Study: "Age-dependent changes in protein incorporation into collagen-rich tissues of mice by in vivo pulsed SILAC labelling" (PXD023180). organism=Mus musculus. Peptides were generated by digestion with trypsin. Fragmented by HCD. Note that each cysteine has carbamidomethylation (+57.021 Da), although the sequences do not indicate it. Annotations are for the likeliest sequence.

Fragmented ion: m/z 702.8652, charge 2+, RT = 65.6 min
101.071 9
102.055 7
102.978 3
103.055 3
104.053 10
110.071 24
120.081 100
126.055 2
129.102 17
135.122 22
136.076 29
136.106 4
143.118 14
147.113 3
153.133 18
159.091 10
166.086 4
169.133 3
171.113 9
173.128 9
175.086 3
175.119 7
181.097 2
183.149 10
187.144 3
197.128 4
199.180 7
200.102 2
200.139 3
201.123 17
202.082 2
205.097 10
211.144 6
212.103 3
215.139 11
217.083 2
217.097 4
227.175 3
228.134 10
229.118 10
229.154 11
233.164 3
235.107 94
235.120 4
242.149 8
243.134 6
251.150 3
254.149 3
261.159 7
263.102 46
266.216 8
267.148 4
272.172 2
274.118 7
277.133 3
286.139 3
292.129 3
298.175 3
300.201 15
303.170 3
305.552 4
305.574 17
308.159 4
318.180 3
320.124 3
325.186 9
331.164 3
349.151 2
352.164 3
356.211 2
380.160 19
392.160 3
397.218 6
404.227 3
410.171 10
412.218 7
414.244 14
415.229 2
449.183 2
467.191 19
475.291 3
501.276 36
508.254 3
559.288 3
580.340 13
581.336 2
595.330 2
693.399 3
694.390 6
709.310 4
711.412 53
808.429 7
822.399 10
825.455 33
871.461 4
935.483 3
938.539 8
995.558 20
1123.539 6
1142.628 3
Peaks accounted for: {"153.133": "y1 +K[Label:13C(6)]", "300.201": "y2 +F", "414.244": "y3 +N", "501.276": "y4 +S", "711.412": "y6 +PI", "356.211": "y6^2+", "825.455": "y7 +N", "938.539": "y8 +I", "995.558": "y9 +G", "1142.628": "y10 +F", "263.102": "b2 +DF", "410.171": "b3 +F", "467.191": "b4 +G", "135.122": "y1-H2O", "136.106": "y1-NH3", "397.218": "y3-NH3", "693.399": "y6-H2O", "694.390": "y6-NH3", "808.429": "y7-NH3", "404.227": "y7-H2O^2+", "392.160": "b3-H2O", "449.183": "b4-H2O", "235.107": "a2", "143.118": "int(GI-CO)", "171.113": "int(GI)", "173.128": "int(IS-CO)", "183.149": "int(PI-CO)", "200.139": "int(IN-CO)", "201.123": "int(IS)", "202.082": "int(SN)", "205.097": "int(FG)", "211.144": "int(PI)", "212.103": "int(NP)", "228.134": "int(IN)", "298.175": "int(PIS)", "318.180": "int(FGI)", "325.186": "int(INP)", "349.151": "int(SNF)", "352.164": "int(FFG)", "412.218": "int(NPIS)", "559.288": "int(PISNF)", "120.081": "imm(F)"}
Candidate peptides:
  DFFGINPISNFK[Label:13C(6)] (confidence 99%)
Formula: C61[13C]6H95N15O18
Calculated mass: 1403.7181 Da
Share of listed intensity explained: 64%
Bond coverage: 9 of 11
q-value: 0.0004
Protein: Sarcalumenin (Srl, Q7TQ48)
Location: 402-413